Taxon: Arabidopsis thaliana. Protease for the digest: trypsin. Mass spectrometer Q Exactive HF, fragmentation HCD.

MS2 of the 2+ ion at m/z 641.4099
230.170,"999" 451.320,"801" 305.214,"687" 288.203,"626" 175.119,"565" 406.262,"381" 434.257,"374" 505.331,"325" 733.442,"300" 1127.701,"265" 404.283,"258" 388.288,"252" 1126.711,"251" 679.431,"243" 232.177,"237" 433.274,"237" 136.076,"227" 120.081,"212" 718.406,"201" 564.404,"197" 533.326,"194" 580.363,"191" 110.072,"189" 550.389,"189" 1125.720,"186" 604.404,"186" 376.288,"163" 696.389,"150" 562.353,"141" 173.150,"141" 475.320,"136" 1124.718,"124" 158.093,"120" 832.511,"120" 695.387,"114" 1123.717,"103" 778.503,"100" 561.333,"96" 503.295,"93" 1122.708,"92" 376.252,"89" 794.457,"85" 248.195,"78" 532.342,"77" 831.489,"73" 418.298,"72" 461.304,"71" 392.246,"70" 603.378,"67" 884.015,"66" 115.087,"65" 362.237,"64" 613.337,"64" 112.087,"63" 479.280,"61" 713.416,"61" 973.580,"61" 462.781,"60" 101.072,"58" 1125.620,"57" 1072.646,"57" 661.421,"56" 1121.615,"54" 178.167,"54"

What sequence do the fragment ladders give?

Precursor m/z = 641.4099, charge = 2+, neutral mass = 1280.805 Da.

y ions, from the C-terminus, starting at water plus a proton (19.018):
y1 451.320: +432.302 = K(+304.21)
y2 550.389: +99.069 = V
y3 679.431: +129.042 = E
The gap from the last y ion to the whole peptide (MH+) is 602.38, which corresponds to a gap (residues unknown)

b ladder from the N-terminus, baseline proton = 1.007:
b1 362.237: +361.230 = G with the terminal +304.21
b2 433.274: +71.037 = A
b3 532.342: +99.068 = V
b4 603.378: +71.036 = A
b6 831.489: +228.111 = a mass that would fit D + L/I, or E + V, or M + P
Step from the final b ion to the whole peptide (MH+ - H2O): 432.31 = K(+304.21)

The peptide comes out as [+304.2071]-GAVAEVK[+304.2071], calculated mass 1280.795 Da.

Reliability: highly likely
Fragment annotation: 451.320 = y1 | 550.389 = y2 | 679.431 = y3 | 362.237 = b1 | 433.274 = b2 | 532.342 = b3 | 603.378 = b4 | 831.489 = b6 | 661.421 = y3-H2O | 733.442 = y4-NH3 | 832.511 = y5-NH3 | 305.214 = tag ion